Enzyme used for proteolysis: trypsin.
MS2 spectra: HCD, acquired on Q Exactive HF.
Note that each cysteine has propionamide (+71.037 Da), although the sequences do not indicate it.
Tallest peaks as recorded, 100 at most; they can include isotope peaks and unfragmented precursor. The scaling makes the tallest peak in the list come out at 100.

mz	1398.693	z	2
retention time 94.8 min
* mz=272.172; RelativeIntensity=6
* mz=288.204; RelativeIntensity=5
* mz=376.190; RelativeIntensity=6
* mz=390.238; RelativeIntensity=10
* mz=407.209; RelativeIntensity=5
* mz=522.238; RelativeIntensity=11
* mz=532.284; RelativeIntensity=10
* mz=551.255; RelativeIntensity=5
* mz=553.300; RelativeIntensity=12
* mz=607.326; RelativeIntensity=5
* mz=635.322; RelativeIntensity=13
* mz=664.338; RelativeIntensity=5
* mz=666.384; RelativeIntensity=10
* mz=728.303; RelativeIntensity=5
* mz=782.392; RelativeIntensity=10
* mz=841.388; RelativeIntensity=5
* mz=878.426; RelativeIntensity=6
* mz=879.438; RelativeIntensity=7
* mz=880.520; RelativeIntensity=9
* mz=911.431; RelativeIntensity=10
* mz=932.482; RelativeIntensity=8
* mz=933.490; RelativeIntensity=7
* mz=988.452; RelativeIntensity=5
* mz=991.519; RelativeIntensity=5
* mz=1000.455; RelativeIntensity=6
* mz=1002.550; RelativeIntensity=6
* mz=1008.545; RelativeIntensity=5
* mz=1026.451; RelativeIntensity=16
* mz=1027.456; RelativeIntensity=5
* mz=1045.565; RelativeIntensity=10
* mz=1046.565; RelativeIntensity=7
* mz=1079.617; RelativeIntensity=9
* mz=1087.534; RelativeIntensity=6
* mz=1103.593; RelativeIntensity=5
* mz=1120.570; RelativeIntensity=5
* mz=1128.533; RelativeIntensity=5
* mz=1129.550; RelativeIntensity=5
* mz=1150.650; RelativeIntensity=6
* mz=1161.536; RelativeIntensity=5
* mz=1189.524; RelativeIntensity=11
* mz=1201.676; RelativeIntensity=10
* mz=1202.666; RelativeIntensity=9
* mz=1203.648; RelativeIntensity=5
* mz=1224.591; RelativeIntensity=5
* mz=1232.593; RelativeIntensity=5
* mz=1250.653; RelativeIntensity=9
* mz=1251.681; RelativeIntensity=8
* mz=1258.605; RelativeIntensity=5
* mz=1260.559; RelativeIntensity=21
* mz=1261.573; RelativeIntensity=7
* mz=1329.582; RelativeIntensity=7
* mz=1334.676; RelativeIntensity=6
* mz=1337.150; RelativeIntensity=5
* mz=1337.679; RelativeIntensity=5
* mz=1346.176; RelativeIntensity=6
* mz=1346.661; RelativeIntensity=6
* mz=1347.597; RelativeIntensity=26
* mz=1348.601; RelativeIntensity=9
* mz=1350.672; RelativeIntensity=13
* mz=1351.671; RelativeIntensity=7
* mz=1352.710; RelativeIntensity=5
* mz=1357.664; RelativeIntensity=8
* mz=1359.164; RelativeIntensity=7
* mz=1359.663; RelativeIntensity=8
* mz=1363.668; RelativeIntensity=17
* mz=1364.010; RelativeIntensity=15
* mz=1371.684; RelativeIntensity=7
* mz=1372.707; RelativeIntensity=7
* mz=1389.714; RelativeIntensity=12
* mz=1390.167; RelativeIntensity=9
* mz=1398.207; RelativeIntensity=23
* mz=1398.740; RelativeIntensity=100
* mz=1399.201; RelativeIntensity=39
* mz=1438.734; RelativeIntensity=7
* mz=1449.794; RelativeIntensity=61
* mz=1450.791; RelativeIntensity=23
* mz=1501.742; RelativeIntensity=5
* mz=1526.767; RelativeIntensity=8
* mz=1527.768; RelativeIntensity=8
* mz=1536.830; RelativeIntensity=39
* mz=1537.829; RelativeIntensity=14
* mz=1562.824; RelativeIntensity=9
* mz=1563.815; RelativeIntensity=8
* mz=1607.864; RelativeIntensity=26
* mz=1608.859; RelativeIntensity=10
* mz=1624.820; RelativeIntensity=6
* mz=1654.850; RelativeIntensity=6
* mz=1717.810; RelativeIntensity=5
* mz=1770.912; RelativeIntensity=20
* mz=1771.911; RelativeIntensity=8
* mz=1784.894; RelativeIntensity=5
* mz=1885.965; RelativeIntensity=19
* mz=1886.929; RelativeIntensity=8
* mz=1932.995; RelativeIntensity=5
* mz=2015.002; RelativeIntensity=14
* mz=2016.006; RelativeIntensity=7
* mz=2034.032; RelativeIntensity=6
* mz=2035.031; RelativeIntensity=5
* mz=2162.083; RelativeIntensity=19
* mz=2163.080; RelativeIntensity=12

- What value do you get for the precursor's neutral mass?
  That works out to 2795.371 Da: (m/z − 1.00728) × 2.

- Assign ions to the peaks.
  y4 390.238
y5 +Y 553.300
y6 +L 666.384
y8 +TL 880.520
y10 +AQ 1079.617
y11 +A 1150.650
y12 +T 1251.681
y14 +PT 1449.794
y15 +S 1536.830
y16 +A 1607.864
y17 +Y 1770.912
y18 +D 1885.965
y19 +E 2015.002
y20 +F 2162.083
b3 +MKF 407.209
b4 +D 522.238
b5 +I 635.322
b6 +F 782.392
b7 +E 911.431
b8 +D 1026.451
b9 +Y 1189.524
b10 +A 1260.559
b11 +S 1347.597
b15 1717.810
y21-NH3 2+ 1129.550
b11-H2O 1329.582
b18-H2O 2+ 1000.455
a5 607.326
a9 1161.536
p-H2O 2+ 1389.714
p-NH3 2+ 1390.167
int. FDI 376.190
b8 isotope 1027.456
b10 isotope 1261.573
b11 isotope 1348.601
y14 isotope 1450.791
y15 isotope 1537.829
y16 isotope 1608.859
y17 isotope 1771.911
y19 isotope 2016.006
y20 isotope 2163.080

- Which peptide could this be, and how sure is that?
  MKFDIFEDYASPTTAAQTLLYTAAK
Est. probability: 99%

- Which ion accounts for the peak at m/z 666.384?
  Peak m/z 666.384 -> y6: the last 6 residues (LYTAAK), charge 1+.